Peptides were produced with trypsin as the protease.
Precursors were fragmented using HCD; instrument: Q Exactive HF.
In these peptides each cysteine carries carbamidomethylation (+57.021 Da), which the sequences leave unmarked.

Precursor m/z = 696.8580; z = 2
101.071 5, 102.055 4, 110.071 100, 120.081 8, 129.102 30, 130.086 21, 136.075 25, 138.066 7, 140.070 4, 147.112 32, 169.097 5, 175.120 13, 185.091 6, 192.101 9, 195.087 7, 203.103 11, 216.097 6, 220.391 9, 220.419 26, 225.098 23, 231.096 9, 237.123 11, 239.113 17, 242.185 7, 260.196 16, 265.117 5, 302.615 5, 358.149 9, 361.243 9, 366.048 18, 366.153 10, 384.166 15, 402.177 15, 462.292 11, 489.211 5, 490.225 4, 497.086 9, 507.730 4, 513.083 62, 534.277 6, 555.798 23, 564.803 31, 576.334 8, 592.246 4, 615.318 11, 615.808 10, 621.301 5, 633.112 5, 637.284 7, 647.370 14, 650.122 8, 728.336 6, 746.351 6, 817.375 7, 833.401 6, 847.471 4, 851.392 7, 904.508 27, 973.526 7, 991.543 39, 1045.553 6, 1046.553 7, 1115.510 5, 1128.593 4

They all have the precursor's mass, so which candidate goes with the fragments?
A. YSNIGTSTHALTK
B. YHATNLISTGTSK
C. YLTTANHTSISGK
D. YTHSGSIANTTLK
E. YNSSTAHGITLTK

Candidate D. b and y ions with a match: 3 for A, 2 for B, 2 for C, 16 for D and 4 for E.

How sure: almost certain, 99%
Labelled peaks: 110.071 -> H immonium | 129.102 -> y1-H2O | 130.086 -> y1-NH3 | 136.075 -> Y immonium | 147.112 -> y1 | 185.091 -> internal TT-H2O | 203.103 -> internal TT | 216.097 -> internal NT | 225.098 -> internal HS | 237.123 -> a2 | 239.113 -> internal TH | 242.185 -> y2-H2O | 260.196 -> y2 | 265.117 -> b2 | 361.243 -> y3 | 384.166 -> b3-H2O | 402.177 -> b3 | 462.292 -> y4 | 489.211 -> b4 | 507.730 -> b10-H2O^2 | 555.798 -> y11-H2O^2 | 564.803 -> y11^2 | 576.334 -> y5 | 615.318 -> y12^2 | 647.370 -> y6 | 728.336 -> b7-H2O | 746.351 -> b7 | 817.375 -> b8 | 904.508 -> y9 | 973.526 -> y10-H2O | 991.543 -> y10 | 1115.510 -> b11-H2O | 1128.593 -> y11